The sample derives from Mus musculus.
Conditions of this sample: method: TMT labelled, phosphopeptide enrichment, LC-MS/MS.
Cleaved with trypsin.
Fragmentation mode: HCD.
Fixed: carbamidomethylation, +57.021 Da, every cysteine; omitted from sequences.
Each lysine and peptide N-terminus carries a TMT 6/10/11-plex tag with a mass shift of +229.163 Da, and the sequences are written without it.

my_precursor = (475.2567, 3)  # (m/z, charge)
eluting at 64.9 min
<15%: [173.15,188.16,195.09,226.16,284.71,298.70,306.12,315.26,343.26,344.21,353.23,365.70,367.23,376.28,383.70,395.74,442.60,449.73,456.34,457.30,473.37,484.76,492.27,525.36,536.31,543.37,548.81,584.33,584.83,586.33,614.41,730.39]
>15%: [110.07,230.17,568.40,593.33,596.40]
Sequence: IIS[+79.9663]AHGCK
Confidence: high, 99%
Mods: phosphorylation on S3; Formula: C53[13C]8H105N14[15N]2O18PS; Calculated mass: 1422.7460 Da; Mass error: +1.6 ppm; Backbone bonds with an ion: 6 of 7; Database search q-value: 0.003; Protein match: Sodium/potassium-transporting ATPase subunit alpha-3 (Atp1a3, Q6PIC6); Taxon: Mus musculus; Neutral mass: 1422.748 Da
Peak labels: 376.28 -> y1, 536.31 -> y2, 593.33 -> y3, 730.39 -> y4, 365.70 -> y4²⁺, 343.26 -> b1, 456.34 -> b2, 492.27 -> y7-H3PO4²⁺, 525.36 -> b3-H3PO4, 596.40 -> b4-H3PO4, 367.23 -> b5-H3PO4²⁺, 395.74 -> b6-H3PO4²⁺, 315.26 -> a1, 442.60 -> precursor-H3PO4³⁺, 195.09 -> int(HG), 110.07 -> immonium H, 230.17 -> cleaved tag